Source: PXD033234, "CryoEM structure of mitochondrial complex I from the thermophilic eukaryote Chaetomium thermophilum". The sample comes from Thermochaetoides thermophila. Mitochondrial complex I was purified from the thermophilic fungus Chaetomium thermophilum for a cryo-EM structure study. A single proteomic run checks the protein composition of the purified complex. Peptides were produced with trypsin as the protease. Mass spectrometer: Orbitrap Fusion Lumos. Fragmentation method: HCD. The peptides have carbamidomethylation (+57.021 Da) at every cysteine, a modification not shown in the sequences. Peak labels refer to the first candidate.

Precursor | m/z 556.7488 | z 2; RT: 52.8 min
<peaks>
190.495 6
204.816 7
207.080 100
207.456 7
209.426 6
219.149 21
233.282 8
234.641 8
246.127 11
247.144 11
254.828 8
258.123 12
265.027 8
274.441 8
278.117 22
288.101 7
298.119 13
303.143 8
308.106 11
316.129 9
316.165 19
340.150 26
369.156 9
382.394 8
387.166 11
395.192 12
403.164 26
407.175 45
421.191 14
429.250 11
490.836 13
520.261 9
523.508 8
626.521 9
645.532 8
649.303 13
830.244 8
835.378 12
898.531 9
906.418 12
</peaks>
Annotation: 207.08 = y2 +GM, 278.12 = y3 +A, 247.14 = b2 +VF, 407.18 = b3 +C, 520.26 = b4 +I, 649.30 = b5 +E, 835.38 = b6 +W, 906.42 = b7 +A, 219.15 = a2, 258.12 = int. WA, 298.12 = int. EW-H2O, 308.11 = int. FC, 316.13 = int. EW, 369.16 = int. EWA-H2O, 387.17 = int. EWA, 403.16 = int. CIE, 421.19 = int. FCI
Interpretation: VFCIEWAGM - high, 99%
Mods: only the fixed ones | Elemental formula: C51H73N11O13S2 | Theoretical neutral mass: 1111.4831 Da | Error: -0.0 ppm | Intensity explained: 61% | Stretches of unproven order: V1-F2, G8-M9